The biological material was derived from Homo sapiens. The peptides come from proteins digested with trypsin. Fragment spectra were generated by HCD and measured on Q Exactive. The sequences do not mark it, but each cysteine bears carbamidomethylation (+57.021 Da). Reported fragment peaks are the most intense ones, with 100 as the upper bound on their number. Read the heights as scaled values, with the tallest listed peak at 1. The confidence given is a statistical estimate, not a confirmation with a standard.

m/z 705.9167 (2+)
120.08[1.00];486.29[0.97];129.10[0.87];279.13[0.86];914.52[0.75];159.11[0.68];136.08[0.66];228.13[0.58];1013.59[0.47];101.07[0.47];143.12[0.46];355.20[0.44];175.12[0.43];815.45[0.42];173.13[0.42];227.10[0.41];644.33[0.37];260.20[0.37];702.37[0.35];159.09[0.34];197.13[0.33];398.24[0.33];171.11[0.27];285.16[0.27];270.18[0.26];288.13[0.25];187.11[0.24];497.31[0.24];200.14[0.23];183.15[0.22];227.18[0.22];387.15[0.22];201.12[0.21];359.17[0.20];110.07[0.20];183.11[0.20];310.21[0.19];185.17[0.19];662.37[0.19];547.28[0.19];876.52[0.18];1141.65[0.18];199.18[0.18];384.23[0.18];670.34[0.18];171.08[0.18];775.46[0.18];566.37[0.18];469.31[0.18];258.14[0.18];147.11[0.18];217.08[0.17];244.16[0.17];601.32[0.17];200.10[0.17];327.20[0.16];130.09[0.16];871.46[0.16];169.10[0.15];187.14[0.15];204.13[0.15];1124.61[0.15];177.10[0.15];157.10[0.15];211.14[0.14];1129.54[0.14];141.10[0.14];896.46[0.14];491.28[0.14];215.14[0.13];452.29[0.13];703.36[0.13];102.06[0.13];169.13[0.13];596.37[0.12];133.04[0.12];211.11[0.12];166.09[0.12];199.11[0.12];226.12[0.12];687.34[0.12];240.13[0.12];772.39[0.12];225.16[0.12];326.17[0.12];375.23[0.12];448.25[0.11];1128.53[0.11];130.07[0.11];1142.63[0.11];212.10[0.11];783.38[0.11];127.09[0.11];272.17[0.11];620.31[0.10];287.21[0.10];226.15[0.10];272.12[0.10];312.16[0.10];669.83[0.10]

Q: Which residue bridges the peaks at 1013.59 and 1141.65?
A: The distance between the peaks is 128.06, which fits the residue mass of glutamine (Q), 128.06.

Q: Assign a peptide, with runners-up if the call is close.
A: LGVQVVITDPEKL (99%)

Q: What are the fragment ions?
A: immonium Q 101.07, immonium E 102.06, a2 143.12, b2 171.11, y2 260.20, b3 270.18, GVQ internal 285.16, VQV internal 327.20, PEK internal 355.20, GVQV internal 384.23, b4 398.24, a5 469.31, y4 486.29, b5 497.31, b6 596.37, y5 601.32, y6 702.37, y7 815.45, y8 914.52, y9 1013.59, y10-NH3 1124.61, y10 1141.65

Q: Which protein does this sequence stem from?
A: T-complex protein 1 subunit alpha (TCP1, P17987), residues 248 to 260.

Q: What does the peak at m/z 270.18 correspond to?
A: m/z 270.18 represents b3, namely the first 3 residues (LGV), charge 1+.